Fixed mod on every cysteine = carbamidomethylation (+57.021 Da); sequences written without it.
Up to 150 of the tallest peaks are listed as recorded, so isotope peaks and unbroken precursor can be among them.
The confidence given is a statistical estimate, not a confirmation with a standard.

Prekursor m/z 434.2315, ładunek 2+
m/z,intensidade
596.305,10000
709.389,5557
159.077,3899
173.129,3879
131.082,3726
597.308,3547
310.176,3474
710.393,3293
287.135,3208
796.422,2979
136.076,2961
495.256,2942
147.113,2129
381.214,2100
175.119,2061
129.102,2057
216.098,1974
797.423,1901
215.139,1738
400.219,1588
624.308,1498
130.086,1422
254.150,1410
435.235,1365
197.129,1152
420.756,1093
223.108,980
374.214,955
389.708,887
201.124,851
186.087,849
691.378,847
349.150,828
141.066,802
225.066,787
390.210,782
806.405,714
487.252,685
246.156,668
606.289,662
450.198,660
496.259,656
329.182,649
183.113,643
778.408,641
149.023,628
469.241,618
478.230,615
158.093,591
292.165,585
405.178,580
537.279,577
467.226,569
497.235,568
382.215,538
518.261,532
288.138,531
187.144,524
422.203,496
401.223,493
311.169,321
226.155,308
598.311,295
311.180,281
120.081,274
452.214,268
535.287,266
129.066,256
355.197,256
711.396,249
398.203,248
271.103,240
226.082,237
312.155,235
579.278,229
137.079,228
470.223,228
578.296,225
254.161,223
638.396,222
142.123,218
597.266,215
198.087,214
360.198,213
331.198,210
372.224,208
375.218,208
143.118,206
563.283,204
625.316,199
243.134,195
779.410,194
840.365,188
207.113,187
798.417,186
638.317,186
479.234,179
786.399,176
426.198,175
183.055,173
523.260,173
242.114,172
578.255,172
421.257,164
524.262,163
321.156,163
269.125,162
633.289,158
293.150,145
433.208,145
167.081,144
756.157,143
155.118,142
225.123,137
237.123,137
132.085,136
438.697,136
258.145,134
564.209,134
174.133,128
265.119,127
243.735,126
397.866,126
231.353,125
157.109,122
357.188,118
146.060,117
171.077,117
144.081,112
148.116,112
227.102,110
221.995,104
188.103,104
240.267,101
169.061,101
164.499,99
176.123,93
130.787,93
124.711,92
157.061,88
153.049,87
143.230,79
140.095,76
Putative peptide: ASLTNAYK, probability 99%
PTMs: none
Formula: C38H62N10O13
Monoisotopic mass: 866.4498 Da
Mass error: -1.5 ppm
Explained intensity: 77%
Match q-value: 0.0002
Order not shown by the fragments: none
Interpreted peaks: 147.113: y1; 310.176: y2; 381.214: y3; 495.256: y4; 596.305: y5; 709.389: y6; 355.197: y6(2+); 796.422: y7; 159.077: b2; 487.252: b5; 129.102: y1-H2O; 130.086: y1-NH3; 292.165: y2-H2O; 293.150: y2-NH3; 478.230: y4-NH3; 578.296: y5-H2O; 579.278: y5-NH3; 691.378: y6-H2O; 778.408: y7-H2O; 389.708: y7-H2O(2+); 141.066: b2-H2O; 254.150: b3-H2O; 469.241: b5-H2O; 470.223: b5-NH3; 131.082: a2; 158.093: internal-NA-CO; 173.129: internal-SL-CO; 183.113: internal-SL-H2O; 186.087: internal-NA; 187.144: internal-LT-CO; 188.103: internal-TN-CO; 197.129: internal-LT-H2O; 198.087: internal-TN-H2O; 201.124: internal-SL; 215.139: internal-LT; 216.098: internal-TN; 269.125: internal-TNA-H2O; 287.135: internal-TNA; 311.169: internal-LTN-H2O; 329.182: internal-LTN; 349.150: internal-NAY; 400.219: internal-LTNA; 450.198: internal-TNAY; 136.076: imm Y; 132.085: a2 iso1; 137.079: imm Y iso1; 148.116: y1 iso1; 174.133: internal-SL-CO iso1; 288.138: internal-TNA iso1; 311.180: y2 iso1; 382.215: y3 iso1; 390.210: y7-H2O(2+) iso1; 401.223: internal-LTNA iso1; 479.234: y4-NH3 iso1; 496.259: y4 iso1; 597.308: y5 iso1; 598.311: y5 iso2; 710.393: y6 iso1; 711.396: y6 iso2; 779.410: y7-H2O iso1; 797.423: y7 iso1

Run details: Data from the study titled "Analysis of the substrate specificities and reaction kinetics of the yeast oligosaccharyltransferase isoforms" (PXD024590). Species sampled: Saccharomyces cerevisiae. Sample details: strain: BY4742 derivative; material: purified oligosaccharyltransferase complex; genotype: OST3 complex only (ost6 deletion, OST3 overexpression, OST4-1D4 tag); extract: tryptic peptides, EndoH deglycosylated. Digestion: trypsin. Fragmentation: HCD; instrument: Q Exactive.